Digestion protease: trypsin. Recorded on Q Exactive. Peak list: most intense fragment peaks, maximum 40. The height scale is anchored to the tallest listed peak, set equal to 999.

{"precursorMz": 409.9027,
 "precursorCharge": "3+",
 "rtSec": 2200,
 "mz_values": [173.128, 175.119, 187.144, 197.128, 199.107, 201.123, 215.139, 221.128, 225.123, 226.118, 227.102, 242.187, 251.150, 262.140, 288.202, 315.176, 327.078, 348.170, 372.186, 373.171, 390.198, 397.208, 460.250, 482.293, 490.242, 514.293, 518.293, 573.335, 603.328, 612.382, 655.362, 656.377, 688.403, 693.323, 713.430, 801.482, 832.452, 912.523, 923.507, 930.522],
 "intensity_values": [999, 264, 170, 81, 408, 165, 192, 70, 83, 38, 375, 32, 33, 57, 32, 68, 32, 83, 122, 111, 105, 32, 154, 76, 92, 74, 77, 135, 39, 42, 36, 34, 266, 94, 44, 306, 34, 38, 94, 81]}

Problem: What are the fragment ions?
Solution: y2+ (262.140), y3+ (390.198), y4+ (518.293), y6+ (688.403), y7+ (801.482), y8+ (930.522), y9++ (514.293), b2+ (201.123), y3-H2O+ (372.186), y3-NH3+ (373.171), a2+ (173.128), int. PE-CO (199.107), int. PE (227.102), int. LK (242.187), int. PELG (397.208)

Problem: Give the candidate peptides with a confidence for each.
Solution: SLPELGLKQDK, probability 0.99

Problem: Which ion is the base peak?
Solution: m/z: 173.128 | Ion: a2+ | Description: the first 2 residues (SL), charge 1+, minus CO

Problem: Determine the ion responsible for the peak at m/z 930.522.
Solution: The m/z 930.522 peak is y8+, meaning the last 8 residues (ELGLKQDK), charge 1+.

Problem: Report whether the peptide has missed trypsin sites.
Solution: After K8; 1 in total.

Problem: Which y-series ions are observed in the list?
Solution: y2, y3, y4, y6, y7, y8 and y9.